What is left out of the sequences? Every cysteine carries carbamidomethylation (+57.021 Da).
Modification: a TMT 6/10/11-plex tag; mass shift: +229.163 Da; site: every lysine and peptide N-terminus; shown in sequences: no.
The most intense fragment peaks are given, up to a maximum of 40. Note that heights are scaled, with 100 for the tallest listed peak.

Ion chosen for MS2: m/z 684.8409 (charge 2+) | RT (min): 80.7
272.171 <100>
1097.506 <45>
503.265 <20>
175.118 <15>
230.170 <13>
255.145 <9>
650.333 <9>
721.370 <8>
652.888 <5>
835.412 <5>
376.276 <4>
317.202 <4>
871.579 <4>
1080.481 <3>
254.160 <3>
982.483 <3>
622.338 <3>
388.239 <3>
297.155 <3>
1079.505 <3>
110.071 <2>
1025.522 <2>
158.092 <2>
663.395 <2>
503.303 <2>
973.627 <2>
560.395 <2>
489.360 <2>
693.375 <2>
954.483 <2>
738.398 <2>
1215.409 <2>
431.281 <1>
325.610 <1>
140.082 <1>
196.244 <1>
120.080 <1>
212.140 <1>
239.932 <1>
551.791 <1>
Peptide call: SADFANFDPR - very high
PTMs: only the fixed ones
Calculated mass: 1367.6673 Da
Bond coverage: 9 of 9
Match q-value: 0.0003
Observed mass: 1367.667 Da
Residues whose order the peaks leave open: none
Peak annotations:
120.080 Imm-F
158.092 y1-NH3
175.118 y1
230.170 intact tag
254.160 y2-H2O
255.145 y2-NH3
272.171 y2
317.202 b1
388.239 b2
503.265 b3
622.338 a4
650.333 b4
693.375 a5
721.370 b5
835.412 b6
954.483 a7
982.483 b7
1079.505 b8-H2O
1080.481 b8-NH3
1097.506 b8

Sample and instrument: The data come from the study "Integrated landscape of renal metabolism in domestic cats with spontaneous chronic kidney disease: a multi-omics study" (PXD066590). Organism of origin: Felis catus. The sample: material: kidney cortex. The protein sample was treated with trypsin for digestion. Spectra were acquired on Orbitrap Fusion Lumos.